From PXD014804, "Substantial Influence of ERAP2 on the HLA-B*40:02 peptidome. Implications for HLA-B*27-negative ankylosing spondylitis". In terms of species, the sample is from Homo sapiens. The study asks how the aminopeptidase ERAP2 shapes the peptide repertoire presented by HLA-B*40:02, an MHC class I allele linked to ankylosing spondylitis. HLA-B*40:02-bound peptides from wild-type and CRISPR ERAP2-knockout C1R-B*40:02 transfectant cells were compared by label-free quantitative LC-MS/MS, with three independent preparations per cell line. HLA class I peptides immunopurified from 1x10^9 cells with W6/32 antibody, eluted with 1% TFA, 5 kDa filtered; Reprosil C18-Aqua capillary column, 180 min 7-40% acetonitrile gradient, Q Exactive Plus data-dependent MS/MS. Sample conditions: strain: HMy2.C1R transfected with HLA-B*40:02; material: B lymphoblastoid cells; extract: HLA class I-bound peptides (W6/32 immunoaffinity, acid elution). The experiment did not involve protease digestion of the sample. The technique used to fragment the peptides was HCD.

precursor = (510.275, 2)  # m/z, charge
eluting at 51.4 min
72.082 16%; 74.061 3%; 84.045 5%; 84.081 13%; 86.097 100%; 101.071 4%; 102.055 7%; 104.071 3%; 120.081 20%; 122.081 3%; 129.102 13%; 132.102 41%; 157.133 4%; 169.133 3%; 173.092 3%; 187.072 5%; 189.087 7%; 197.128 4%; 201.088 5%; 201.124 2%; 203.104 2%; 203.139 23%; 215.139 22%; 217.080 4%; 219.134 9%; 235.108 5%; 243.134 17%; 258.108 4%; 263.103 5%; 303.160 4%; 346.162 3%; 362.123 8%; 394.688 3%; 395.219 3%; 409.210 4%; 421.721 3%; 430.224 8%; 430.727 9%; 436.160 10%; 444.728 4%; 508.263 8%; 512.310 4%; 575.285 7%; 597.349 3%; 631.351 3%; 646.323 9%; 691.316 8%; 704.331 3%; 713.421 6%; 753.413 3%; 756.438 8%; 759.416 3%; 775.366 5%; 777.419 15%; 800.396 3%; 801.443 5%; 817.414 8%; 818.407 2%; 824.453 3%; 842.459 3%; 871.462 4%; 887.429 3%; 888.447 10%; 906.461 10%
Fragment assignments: 132.102 [y1+ +L]; 203.139 [y2+ +A]; 777.419 [y7+]; 906.461 [y8+ +E]; 243.134 [b2+ +IE]; 631.351 [b5+ +KM(ox)L]; 817.414 [b7+ +GE]; 409.210 [b7++]; 888.447 [b8+ +A]; 444.728 [b8++]; 713.421 [y7-CH4SO+]; 842.459 [y8-CH4SO+]; 753.413 [b7-CH4SO+]; 824.453 [b8-CH4SO+]; 215.139 [a2+]; 173.092 [EA-CO internal]; 187.072 [GE internal]; 201.088 [EA internal]; 258.108 [GEA internal]; 84.045 [immonium E-H2O]; 84.081 [immonium K-NH3]; 86.097 [immonium L/I]; 102.055 [immonium E]
Candidate peptides:
* IEKM(ox)LGEAL (prob. 99%)
Calculated mass: 1018.5369 Da; Backbone bonds with an ion: 5 of 8; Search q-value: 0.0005; Organism: Homo sapiens